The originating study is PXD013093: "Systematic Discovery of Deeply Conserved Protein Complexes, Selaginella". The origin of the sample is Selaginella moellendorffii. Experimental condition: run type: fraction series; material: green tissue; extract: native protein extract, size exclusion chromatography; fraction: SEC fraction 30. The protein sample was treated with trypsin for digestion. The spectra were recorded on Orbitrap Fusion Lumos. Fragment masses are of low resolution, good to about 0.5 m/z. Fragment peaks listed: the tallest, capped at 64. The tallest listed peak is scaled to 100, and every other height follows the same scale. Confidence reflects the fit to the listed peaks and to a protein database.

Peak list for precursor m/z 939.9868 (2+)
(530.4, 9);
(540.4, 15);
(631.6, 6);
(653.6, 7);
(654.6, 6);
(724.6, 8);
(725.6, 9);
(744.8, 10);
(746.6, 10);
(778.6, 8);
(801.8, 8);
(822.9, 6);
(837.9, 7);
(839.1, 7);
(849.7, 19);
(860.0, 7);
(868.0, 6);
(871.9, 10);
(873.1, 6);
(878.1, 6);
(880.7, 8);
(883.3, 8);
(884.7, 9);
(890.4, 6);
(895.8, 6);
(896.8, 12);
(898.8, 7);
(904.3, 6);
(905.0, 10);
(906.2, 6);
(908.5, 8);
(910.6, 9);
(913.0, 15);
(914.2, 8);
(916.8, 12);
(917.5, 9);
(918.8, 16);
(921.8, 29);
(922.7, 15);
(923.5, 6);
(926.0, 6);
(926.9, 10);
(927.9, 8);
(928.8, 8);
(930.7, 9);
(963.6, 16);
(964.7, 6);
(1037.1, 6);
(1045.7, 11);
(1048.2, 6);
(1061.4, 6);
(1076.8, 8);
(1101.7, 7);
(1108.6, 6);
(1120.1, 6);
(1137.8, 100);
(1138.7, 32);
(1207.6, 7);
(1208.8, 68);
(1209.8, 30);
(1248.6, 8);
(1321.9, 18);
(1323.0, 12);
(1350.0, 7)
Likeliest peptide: SITANAIAPGFIASDMTAK [90%]
Calculated monoisotopic mass: 1877.9557 Da
Bond coverage: 3 of 18
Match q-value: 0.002
Neutral mass: 1877.959 Da
Order not fixed by the main ion series: S1-A6, P9-K19
Peak labels: 530.4 a6 | 540.4 b6-H2O | 653.6 b7-H2O | 724.6 b8-H2O | 725.6 b8-NH3 | 896.8 b10 or y18 2+ | 1137.8 y11 | 1138.7 y11 isotope | 1208.8 y12 | 1321.9 y13 | 1323.0 y13 isotope